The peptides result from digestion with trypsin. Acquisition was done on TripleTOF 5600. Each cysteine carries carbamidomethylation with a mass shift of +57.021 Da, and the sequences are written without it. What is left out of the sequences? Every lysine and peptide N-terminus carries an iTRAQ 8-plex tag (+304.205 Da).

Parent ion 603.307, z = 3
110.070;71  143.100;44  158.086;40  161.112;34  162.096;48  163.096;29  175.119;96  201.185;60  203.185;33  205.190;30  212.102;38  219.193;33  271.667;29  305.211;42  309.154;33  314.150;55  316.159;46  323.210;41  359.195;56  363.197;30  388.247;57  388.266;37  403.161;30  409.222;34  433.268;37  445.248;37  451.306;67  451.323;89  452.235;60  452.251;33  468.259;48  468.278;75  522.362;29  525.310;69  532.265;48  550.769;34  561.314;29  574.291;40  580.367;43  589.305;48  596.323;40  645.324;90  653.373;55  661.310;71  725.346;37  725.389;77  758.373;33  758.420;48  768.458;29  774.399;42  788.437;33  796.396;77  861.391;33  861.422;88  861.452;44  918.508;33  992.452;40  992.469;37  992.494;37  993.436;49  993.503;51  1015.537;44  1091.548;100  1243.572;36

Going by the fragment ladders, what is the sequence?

With a charge of 3+, the precursor at m/z 603.307 amounts to 1806.899 Da as a neutral molecule.

The y-ion series, read from the C-terminus, with a start of 19.018 (water plus a proton):
y1 175.119: +156.101 = R
y 532.265: +357.146 = a stretch of undetermined residues
y 661.310: +129.045 = E
y 774.399: +113.089 = L/I
y 861.422: +87.023 = S
y 992.469: +131.047 = M
y 1091.548: +99.079 = V
Final y -> MH+: 716.36 = a stretch of undetermined residues

Series: b; read from: N-terminus; start: a proton (1.007):
b1 452.251: +451.244 = M(+15.99) with the terminal +304.21
b2 589.305: +137.054 = H

From b 589.305, y 1091.548 and the neutral mass: 128.06 = Q

Partial sequence: M(ox)HQVMSLE(357.146 Da)R. Any L could be I.

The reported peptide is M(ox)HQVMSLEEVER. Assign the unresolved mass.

357.146 = EVE (calculated 357.154)
Peptide mass: 1806.891 Da (calculated).

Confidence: 90%
Explained peaks:
H immonium	110.070
y_1	175.119
whole tag	305.211
b_1	452.251
b_2-CH4SO	525.310
y_4	532.265
a_2	561.314
b_7 2+	574.291
b_2	589.305
y_5	661.310
y_6	774.399
y_7	861.422
y_8	992.469
y_9	1091.548